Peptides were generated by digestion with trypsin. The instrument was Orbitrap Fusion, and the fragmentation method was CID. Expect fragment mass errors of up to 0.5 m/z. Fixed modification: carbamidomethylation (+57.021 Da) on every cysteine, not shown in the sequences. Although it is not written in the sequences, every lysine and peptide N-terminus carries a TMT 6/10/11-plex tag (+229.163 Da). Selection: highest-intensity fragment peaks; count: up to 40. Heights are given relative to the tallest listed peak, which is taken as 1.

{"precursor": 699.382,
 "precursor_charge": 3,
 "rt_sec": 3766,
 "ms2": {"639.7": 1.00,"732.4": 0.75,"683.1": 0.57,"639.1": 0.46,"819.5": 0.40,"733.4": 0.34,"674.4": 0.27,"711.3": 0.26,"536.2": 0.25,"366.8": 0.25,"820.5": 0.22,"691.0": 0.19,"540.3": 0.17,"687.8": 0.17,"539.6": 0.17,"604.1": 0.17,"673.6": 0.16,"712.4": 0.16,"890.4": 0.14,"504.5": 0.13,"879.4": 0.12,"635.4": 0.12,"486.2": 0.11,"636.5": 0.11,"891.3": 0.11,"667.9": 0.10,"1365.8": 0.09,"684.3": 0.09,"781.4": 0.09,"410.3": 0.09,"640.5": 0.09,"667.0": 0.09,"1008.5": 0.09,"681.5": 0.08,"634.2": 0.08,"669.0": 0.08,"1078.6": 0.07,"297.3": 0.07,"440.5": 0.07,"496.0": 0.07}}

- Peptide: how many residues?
  15 residues in total.

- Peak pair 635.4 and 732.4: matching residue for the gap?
  Measured gap 97.0 versus residue mass 97.1: a match to proline (P).

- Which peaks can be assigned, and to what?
  536.2: y2 +CK, 635.4: y3 +V, 732.4: y4 +P, 366.8: y4++, 819.5: y5 +S, 410.3: y5++, 890.4: y6 +A, 486.2: b2 +QQ, 711.3: b4 +PQ, 879.4: b6 +PA, 440.5: b6++, 504.5: b7++ +Q, 1078.6: b8 +A, 540.3: b8++, 604.1: b9++ +Q, 639.7: b10++ +A, 683.1: b11++ +S, 781.4: b13++ +PV, 496.0: b7-NH3++, 712.4: b4 iso1, 733.4: y4 iso1, 820.5: y5 iso1

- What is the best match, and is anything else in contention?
  QQPQPAQAQASPVCK (prob. 99%)

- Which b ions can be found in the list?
  b2, b4, b6, b7, b8, b9, b10, b11 and b13.

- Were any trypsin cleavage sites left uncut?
  The peptide contains none.

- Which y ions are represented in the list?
  y2, y3, y4, y5 and y6.

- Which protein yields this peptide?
  Beta-alanine synthase (PAPYR_7641, A0ABQ8UCJ0), residues 396 to 410.